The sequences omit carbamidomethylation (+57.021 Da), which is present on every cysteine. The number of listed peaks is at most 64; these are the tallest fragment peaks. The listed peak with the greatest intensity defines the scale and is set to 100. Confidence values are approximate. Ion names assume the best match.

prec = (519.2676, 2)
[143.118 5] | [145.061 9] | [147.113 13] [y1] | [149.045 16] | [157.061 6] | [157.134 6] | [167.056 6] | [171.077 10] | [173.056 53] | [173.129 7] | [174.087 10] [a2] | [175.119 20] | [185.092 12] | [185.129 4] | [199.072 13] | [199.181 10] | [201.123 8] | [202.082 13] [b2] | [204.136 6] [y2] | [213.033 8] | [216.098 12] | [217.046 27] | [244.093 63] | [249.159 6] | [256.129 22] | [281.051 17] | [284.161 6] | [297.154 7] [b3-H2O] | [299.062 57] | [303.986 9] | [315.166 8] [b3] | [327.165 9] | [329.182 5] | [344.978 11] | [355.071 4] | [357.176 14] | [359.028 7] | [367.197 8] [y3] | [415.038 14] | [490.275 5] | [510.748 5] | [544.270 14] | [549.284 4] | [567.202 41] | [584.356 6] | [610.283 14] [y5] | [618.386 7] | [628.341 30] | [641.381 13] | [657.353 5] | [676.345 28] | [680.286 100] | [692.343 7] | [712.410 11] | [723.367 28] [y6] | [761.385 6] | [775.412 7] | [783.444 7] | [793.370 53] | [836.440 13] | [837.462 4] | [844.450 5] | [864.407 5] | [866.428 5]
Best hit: NSIIDQYGK [90%]
PTMs: none
Formula: C45H72N12O16
Mass error: +1.7 ppm
Explained intensity: 11%
Protein: AT-hook containing transcription factor 1 (AHCTF1, A0ABI0NZI5)
Position in protein: 1029-1037
Protein's organism: Bos taurus

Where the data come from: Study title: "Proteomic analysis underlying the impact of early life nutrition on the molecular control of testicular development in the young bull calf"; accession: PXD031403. The sample originates from Bos taurus. Sample conditions: material: testes parenchyma. Enzyme used for proteolysis: trypsin. The spectra come from Q Exactive, and fragmentation was by HCD.